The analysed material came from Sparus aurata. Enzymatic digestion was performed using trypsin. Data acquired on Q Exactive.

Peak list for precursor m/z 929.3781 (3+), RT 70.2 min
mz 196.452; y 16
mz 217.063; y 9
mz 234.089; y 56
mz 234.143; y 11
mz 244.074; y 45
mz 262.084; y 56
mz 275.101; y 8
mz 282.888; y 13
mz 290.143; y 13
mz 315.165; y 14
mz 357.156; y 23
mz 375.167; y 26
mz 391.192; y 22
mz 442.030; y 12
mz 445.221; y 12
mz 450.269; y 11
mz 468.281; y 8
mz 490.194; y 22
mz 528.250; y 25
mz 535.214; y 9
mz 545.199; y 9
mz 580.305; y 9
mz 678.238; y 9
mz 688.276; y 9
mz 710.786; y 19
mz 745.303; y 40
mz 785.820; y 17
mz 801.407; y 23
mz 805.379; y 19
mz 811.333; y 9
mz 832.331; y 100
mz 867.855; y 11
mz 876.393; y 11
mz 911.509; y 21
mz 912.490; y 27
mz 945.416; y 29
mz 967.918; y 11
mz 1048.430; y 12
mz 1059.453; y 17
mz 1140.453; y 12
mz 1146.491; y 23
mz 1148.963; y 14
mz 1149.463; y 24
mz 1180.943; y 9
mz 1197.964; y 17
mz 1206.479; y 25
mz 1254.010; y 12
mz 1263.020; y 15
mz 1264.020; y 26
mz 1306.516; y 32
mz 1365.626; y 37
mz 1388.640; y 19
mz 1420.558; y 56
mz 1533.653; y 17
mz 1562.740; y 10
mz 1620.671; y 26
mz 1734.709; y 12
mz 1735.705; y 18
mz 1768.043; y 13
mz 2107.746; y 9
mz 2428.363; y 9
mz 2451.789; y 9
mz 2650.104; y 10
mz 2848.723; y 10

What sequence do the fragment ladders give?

The precursor, m/z 929.3781 with charge state 3+, has neutral mass 2785.112 Da.

With water plus a proton (19.018) as the starting point, the y ladder from the C-terminus reads:
y2 290.143: +271.125 = a gap (could be D + R, in either order)
y3 391.192: +101.049 = T
y4 528.250: +137.058 = H
y5 688.276: +160.026 = C(+57.02)
y6 745.303: +57.027 = G
y7 832.331: +87.028 = S
y8 945.416: +113.085 = L/I
y9 1059.453: +114.037 = N
y10 1146.491: +87.038 = S
y11 1306.516: +160.025 = C(+57.02)
y12 1420.558: +114.042 = N
y13 1533.653: +113.095 = L/I
y14 1620.671: +87.018 = S
y15 1734.709: +114.038 = N
The gap from the last y ion to the whole peptide (MH+) is 1051.41, which corresponds to a stretch of undetermined residues

We read the b series from the N-terminus, starting from a proton (1.007):
b2 262.084: +261.077 = a gap (could be C(+57.02) + T, or M(+15.99) + N, in either order)
b3 375.167: +113.083 = L/I
b4 490.194: +115.027 = D

b 490.194 plus y 1734.709 differs from the neutral mass plus two protons by 562.22 = a stretch of undetermined residues

Sequence with mass gaps: [gap 261.077]LD[gap 562.22]NSLNC(+57.02)SNLSGC(+57.02)HT[gap 271.125]. L stands for leucine or isoleucine, which have the same mass.

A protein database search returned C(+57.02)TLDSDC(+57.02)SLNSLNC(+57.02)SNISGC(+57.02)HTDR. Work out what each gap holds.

261.077 = C(+57.02)T (calculated 261.078)
562.22 = SDC(+57.02)SL (calculated 562.206)
271.125 = DR (calculated 271.128)
Its calculated mass is 2785.116 Da, and the precursor gives 2785.112.

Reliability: 0.99
Assignments: a2 = 234.09 | b2-H2O = 244.07 | b2 = 262.08 | y2 = 290.14 | SLN internal = 315.17 | b3-H2O = 357.16 | b3 = 375.17 | y3 = 391.19 | b4 = 490.19 | y4 = 528.25 | y5 = 688.28 | y12++ = 710.79 | y6 = 745.30 | y7 = 832.33 | y15++ = 867.86 | y8 = 945.42 | y17++ = 967.92 | y9 = 1059.45 | y20-NH3++ = 1140.45 | y10 = 1146.49 | y20++ = 1148.96 | y20++ iso1 = 1149.46 | y21-NH3++ = 1197.96 | y21++ = 1206.48 | y22-H2O++ = 1254.01 | y22++ = 1263.02 | y11 = 1306.52 | y12 = 1420.56 | y13 = 1533.65 | y14 = 1620.67 | y15 = 1734.71 | y15 iso1 = 1735.71